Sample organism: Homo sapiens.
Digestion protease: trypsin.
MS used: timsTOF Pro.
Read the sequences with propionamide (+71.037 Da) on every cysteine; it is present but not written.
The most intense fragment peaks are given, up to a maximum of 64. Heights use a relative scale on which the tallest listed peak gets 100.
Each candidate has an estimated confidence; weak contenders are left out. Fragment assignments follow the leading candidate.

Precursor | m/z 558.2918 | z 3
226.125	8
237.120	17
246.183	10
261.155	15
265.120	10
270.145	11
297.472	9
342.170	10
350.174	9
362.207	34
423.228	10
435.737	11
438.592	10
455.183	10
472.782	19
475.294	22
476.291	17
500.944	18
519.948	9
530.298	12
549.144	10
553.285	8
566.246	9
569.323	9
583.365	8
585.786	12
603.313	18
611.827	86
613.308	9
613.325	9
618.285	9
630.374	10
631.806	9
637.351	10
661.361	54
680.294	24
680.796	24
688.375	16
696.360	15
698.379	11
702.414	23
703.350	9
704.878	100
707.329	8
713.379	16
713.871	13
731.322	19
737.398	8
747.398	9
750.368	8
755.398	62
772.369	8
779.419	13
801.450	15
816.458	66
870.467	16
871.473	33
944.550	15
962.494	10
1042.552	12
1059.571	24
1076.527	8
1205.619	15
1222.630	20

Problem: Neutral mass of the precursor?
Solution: Neutral mass: 1671.854 Da; formula: (m/z − 1.00728) × 3.

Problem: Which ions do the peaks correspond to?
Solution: 261.16 is y2 +NK | 362.21 is y3 +T | 475.29 is y4 +L | 702.41 is y6 +NL | 816.46 is y7 +N | 944.55 is y8 +K | 472.78 is y8^2 | 1059.57 is y9 +D | 530.30 is y9^2 | 1222.63 is y10 +Y | 611.83 is y10^2 | 661.36 is y11^2 +V | 704.88 is y12^2 +S | 755.40 is y13^2 +T | 265.12 is b2 +YT | 1042.55 is y9-17 | 1205.62 is y10-17 | 603.31 is y10-17^2 | 696.36 is y12-17^2 | 237.12 is a2 | 350.17 is int. SVY

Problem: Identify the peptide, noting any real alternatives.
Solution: YTSVYDKNNLLTNK
Reliability: 99%
Alternatives: -

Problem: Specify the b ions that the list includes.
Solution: b2.

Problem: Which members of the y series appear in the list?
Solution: y2, y3, y4, y6, y7, y8, y9, y10, y11, y12 and y13.

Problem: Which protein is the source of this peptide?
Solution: Guanine deaminase (GDA, Q9Y2T3), residues 261 to 274.

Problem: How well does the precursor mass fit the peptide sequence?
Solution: The m/z should be 558.2895 in theory, so the error is +4.0 ppm.